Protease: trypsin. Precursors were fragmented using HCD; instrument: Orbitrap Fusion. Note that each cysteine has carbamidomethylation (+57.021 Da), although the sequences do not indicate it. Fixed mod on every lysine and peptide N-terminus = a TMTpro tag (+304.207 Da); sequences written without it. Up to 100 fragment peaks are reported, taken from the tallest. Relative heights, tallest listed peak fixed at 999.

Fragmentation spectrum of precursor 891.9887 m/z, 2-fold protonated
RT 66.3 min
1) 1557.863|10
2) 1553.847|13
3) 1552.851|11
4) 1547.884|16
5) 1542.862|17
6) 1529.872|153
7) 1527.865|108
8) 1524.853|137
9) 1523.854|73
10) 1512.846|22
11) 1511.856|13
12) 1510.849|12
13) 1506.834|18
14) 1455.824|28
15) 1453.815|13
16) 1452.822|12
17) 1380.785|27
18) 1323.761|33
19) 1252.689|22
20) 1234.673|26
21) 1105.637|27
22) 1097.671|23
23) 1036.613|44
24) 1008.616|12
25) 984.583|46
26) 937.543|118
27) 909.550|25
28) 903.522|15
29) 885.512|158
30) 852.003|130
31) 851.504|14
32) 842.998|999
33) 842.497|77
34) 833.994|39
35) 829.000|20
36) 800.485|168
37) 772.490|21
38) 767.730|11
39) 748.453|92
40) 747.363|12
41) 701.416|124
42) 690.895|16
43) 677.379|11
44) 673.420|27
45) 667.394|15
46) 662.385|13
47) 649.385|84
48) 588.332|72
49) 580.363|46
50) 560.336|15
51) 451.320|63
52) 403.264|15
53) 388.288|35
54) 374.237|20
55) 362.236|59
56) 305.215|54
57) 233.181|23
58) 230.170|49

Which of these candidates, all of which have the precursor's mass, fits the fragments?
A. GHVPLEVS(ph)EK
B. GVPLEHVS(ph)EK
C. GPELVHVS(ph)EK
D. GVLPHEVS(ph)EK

Answer: C, GPELVHVS(ph)EK. How many b and y ions does each candidate match? 6 for A, 7 for B, 9 for C and 6 for D.

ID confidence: near certain, 99%
Fragment assignments: 451.320 = y1+; 580.363 = y2+; 747.363 = y3+; 362.236 = b1+; 588.332 = b3+; 701.416 = b4+; 800.485 = b5+; 937.543 = b6+; 1036.613 = b7+; 649.385 = y3-H3PO4+; 748.453 = y4-H3PO4+; 885.512 = y5-H3PO4+; 984.583 = y6-H3PO4+; 1097.671 = y7-H3PO4+; 1323.761 = y9-H3PO4+; 662.385 = y9-H3PO4++; 1105.637 = b8-H3PO4+; 1234.673 = b9-H3PO4+; 560.336 = a3+; 673.420 = a4+; 772.490 = a5+; 909.550 = a6+; 1008.616 = a7+; 842.998 = parent-H3PO4++; 305.215 = whole tag